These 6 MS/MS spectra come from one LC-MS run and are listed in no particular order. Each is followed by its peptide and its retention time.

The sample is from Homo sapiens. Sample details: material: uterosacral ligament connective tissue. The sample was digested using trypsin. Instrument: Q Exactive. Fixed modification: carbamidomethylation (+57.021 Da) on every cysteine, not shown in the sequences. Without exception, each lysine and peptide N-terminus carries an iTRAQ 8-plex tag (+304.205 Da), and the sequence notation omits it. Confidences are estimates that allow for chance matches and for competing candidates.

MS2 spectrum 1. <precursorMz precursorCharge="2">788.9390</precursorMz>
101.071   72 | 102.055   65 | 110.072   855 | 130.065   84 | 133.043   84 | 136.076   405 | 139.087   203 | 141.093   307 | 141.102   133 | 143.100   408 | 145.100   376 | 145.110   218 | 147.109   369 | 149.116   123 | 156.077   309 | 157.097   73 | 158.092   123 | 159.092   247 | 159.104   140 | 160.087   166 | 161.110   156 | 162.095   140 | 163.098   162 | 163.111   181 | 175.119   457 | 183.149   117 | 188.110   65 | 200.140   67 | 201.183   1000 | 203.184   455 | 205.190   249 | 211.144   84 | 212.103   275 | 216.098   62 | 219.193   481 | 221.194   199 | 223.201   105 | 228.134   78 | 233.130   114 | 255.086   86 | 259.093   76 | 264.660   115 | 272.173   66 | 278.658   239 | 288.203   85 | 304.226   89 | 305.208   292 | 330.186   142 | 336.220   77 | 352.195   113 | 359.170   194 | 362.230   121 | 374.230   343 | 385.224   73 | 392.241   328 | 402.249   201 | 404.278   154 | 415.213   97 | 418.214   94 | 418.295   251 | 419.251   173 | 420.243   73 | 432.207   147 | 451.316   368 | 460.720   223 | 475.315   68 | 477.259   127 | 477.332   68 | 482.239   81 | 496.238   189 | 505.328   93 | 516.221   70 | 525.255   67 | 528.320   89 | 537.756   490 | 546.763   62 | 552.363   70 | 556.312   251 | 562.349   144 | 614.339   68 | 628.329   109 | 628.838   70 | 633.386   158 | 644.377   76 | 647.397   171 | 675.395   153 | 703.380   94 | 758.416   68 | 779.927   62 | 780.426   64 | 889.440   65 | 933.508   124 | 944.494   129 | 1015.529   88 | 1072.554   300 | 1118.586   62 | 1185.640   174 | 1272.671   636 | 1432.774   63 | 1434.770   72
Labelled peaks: y1 = 175.119 | b1 = 392.241 | y9 = 1072.554 | W immonium = 159.092 | y3 = 402.249 | y10 = 1185.640 | b4 = 633.386 | b3 = 562.349 | y7 = 944.494 | b6 = 933.508 | y1-17 = 158.092 | b2 = 505.328 | y8 = 1015.529 | y2 = 288.203 | y5 = 644.377 | y6 = 758.416 | a2 = 477.332 | E immonium = 102.055 | p-17(2+) = 780.426
Candidate: SLGAWNLENLR, 0.99
Retention time: 57.7 min

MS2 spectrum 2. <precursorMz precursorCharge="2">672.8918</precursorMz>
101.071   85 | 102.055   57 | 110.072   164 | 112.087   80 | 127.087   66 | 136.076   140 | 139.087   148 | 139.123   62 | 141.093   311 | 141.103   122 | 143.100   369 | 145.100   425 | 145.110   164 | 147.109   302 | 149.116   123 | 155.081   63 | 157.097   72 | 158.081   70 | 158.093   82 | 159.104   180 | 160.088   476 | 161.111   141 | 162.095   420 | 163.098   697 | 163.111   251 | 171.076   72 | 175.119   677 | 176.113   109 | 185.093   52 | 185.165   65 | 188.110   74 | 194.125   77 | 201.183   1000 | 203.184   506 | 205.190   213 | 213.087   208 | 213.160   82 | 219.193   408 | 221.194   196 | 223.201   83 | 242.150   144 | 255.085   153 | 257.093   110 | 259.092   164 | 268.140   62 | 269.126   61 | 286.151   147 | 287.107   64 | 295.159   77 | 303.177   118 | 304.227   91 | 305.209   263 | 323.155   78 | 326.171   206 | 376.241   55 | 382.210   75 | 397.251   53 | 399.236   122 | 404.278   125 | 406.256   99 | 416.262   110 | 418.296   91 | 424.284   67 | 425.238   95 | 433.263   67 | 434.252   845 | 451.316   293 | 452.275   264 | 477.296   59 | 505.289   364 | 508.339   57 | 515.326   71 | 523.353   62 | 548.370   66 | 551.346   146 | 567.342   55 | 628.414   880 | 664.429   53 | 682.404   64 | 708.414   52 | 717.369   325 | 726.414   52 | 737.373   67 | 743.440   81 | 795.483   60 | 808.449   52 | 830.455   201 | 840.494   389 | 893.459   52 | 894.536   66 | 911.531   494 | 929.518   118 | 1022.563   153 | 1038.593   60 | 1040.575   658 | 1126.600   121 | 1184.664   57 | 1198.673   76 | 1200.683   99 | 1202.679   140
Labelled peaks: y5 = 628.414 | b1 = 434.252 | y1 = 175.119 | y8 = 911.531 | y7 = 840.494 | b2 = 505.289 | b4 = 717.369 | internal PDL = 326.171 | b5 = 830.455 | y2-17 = 286.151 | y3-17 = 399.236 | b6 = 929.518 | y2 = 303.177 | y3 = 416.262 | a1 = 406.256 | internal PDLV = 425.238 | Q immonium = 101.071 | y1-17 = 158.093 | y6 = 743.440 | R-17 immonium = 112.087 | y4 = 515.326 | a2 = 477.296 | E immonium = 102.055 | y6-17 = 726.414
Candidate: EAPDLVLQR, 0.99
Retention time: 39.3 min

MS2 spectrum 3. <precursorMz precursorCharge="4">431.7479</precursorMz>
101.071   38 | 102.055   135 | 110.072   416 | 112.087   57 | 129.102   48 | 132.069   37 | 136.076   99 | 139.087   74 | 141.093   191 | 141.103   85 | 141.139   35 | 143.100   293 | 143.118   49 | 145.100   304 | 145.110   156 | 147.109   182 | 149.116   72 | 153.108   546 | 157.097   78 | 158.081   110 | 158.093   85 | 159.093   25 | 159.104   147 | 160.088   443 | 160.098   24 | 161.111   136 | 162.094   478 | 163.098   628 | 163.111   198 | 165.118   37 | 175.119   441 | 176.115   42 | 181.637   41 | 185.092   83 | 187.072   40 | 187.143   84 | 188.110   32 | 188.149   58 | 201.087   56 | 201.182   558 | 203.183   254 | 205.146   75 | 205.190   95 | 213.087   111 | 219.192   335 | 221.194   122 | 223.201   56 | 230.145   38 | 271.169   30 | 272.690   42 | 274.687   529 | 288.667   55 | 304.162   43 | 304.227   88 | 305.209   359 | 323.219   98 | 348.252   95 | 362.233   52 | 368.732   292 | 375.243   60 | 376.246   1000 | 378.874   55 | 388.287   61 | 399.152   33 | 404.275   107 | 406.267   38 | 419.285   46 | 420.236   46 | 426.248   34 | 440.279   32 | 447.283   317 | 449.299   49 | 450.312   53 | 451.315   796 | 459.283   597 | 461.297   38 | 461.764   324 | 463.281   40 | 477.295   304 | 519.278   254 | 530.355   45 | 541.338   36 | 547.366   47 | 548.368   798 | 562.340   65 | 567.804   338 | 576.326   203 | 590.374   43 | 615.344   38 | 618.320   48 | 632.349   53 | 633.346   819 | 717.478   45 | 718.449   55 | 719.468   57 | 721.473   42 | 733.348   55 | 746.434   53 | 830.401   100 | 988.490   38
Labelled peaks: b1 = 376.246 | b2-18 = 459.283 | y1 = 175.119 | intact tag = 305.209 | y7(2+) = 567.804 | y5(2+) = 461.764 | b2 = 477.295 | y3(2+) = 368.732 | y6(2+) = 519.278 | E immonium = 102.055 | a1 = 348.252 | y1-17 = 158.093 | R-17 immonium = 112.087 | y7(3+) = 378.874 | y3-18 = 718.449 | a2 = 449.299 | b3 = 590.374 | y2 = 304.162 | y8-18(2+) = 615.344 | y4(2+) = 426.248 | internal PDAD = 399.152
Candidate: ATLPDADKER, 0.99
Retention time: 23.9 min

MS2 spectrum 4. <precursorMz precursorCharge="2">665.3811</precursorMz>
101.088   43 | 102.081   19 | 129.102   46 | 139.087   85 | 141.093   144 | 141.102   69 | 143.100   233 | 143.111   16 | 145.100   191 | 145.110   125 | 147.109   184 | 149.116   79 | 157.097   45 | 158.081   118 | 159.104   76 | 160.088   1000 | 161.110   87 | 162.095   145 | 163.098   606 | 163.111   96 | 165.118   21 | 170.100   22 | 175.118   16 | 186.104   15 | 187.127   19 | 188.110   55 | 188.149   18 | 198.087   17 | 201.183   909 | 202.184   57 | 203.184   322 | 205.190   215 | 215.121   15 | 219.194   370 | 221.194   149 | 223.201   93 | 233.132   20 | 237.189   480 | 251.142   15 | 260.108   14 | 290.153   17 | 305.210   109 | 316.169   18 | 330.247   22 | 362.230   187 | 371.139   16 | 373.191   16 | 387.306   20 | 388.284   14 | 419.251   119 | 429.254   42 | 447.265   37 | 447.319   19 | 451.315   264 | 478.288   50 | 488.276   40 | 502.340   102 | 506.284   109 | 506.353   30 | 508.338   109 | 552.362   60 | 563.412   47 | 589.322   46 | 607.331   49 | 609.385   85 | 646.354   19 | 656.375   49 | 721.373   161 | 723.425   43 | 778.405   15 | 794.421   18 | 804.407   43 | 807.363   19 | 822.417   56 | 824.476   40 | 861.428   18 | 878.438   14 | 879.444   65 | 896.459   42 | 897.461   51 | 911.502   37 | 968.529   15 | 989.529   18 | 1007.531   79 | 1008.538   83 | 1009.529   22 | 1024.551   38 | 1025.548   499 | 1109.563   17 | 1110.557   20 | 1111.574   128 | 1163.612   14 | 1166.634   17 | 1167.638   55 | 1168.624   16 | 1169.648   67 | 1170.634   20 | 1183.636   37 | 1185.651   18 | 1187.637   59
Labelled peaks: y1 = 451.315 | b1 = 362.230 | b5 = 721.373 | b2 = 419.251 | intact tag = 305.210 | b3 = 506.284 | y2 = 508.338 | y3 = 609.385 | b7 = 879.444 | b6 = 822.417 | a3 = 478.288 | p-18(2+) = 656.375 | b4 = 607.331 | b4-18 = 589.322 | y4 = 723.425 | b6-18 = 804.407 | y5 = 824.476 | b3-18 = 488.276 | y6 = 911.502 | b7-18 = 861.428 | a6 = 794.421 | y7 = 968.529
Candidate: GGSTNTGK, 0.99
Retention time: 8.3 min

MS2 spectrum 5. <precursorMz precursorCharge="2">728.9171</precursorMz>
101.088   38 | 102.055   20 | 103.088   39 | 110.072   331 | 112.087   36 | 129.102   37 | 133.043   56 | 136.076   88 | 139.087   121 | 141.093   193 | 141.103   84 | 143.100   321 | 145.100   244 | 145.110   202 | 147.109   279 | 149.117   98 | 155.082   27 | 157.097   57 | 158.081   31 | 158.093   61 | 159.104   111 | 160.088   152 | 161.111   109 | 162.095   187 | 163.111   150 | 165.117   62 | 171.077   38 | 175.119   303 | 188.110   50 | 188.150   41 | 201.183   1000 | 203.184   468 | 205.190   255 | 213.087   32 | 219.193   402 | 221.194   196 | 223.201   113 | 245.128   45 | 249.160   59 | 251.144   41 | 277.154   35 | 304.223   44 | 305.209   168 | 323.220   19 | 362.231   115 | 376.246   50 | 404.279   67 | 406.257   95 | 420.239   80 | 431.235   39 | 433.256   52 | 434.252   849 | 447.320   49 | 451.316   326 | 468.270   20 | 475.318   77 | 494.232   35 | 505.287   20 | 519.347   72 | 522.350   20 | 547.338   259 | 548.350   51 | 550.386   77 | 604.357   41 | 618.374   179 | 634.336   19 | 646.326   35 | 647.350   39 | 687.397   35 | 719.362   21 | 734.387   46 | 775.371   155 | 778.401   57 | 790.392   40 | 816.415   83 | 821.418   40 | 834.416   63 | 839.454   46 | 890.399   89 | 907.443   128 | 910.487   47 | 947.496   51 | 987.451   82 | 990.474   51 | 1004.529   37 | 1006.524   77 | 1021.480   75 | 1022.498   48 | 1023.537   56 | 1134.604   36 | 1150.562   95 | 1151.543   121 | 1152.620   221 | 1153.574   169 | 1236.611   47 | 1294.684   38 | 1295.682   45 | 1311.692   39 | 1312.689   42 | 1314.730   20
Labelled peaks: b1 = 434.252 | y1 = 451.316 | b2 = 547.338 | b3 = 618.374 | intact tag = 305.209 | b5 = 907.443 | a1 = 406.257 | y2 = 550.386 | b6 = 1006.524 | a2 = 519.347 | b4 = 778.401 | C(cam) immonium = 133.043 | y5 = 910.487 | y4 = 839.454 | E immonium = 102.055
Candidate: ELACEVK, 0.98
Retention time: 28.4 min

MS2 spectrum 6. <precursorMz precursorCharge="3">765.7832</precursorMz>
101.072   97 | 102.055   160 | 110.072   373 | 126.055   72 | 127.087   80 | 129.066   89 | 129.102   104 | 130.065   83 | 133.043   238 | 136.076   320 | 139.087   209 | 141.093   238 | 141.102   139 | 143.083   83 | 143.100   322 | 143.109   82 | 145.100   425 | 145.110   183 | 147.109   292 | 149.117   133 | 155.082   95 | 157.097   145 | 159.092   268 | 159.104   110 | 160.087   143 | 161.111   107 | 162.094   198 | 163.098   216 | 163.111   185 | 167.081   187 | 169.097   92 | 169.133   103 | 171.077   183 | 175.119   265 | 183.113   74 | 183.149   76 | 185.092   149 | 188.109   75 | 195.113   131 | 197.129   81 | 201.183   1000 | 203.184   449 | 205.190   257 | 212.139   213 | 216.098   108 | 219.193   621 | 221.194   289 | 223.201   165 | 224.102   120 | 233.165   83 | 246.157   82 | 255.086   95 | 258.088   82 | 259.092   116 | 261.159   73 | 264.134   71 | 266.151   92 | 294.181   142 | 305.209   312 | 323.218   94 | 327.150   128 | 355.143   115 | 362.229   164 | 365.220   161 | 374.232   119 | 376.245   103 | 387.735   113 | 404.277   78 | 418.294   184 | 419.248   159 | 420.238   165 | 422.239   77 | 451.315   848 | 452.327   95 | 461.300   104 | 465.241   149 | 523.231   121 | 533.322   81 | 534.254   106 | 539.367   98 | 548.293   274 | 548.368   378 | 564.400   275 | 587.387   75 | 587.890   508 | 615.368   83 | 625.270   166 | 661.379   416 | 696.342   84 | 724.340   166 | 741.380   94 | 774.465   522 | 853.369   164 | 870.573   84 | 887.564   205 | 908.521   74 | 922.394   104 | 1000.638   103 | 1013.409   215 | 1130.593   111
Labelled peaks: y1 = 451.315 | b4 = 774.465 | b3 = 661.379 | intact tag = 305.209 | y2 = 564.400 | b2 = 548.293 | b5 = 887.564 | E immonium = 102.055 | b1 = 419.248 | b6 = 1000.638 | y5 = 908.521
Candidate: NEIIILANTTNTELK, 0.99
Retention time: 60.3 min